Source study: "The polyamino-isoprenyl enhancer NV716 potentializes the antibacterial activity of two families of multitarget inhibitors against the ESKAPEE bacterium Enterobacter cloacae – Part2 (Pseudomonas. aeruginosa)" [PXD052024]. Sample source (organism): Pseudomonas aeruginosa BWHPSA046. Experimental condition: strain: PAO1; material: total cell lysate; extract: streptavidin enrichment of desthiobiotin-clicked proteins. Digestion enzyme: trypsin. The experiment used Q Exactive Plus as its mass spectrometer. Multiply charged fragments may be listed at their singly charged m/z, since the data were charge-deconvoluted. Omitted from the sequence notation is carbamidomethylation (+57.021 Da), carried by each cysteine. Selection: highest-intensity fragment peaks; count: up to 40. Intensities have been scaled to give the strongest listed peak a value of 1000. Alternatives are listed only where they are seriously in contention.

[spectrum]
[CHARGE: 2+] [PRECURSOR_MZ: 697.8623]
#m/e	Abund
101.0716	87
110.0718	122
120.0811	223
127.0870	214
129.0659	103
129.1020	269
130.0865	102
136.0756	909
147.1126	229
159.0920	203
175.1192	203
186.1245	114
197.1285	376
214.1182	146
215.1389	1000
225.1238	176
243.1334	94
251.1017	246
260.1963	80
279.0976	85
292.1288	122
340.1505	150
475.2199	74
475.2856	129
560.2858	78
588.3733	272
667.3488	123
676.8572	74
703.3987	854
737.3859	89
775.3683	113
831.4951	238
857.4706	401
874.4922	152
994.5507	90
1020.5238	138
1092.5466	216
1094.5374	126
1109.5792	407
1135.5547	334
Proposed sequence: EIDYK(carb)DLNTLK
Certainty: high, 90%
Molecular formula: C61H99N15O22 | Mass error: +0.8 ppm | Explained intensity: 61% | Backbone bonds with an ion: 7 of 10 | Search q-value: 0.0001 | From protein: Small ribosomal subunit protein bS18 (rpsR, Q9HUN0)
Peaks accounted for: 129.1020 = y1-H2O, 130.0865 = y1-NH3, 136.0756 = immonium Y, 147.1126 = y1, 215.1389 = a2, 225.1238 = b2-H2O, 243.1334 = b2, 251.1017 = internal-DY-CO, 260.1963 = y2, 279.0976 = internal-DY, 340.1505 = b3-H2O, 475.2856 = y4, 588.3733 = y5, 703.3987 = y6, 857.4706 = y7-NH3, 874.4922 = y7, 1020.5238 = y8-NH3, 1135.5547 = y9-NH3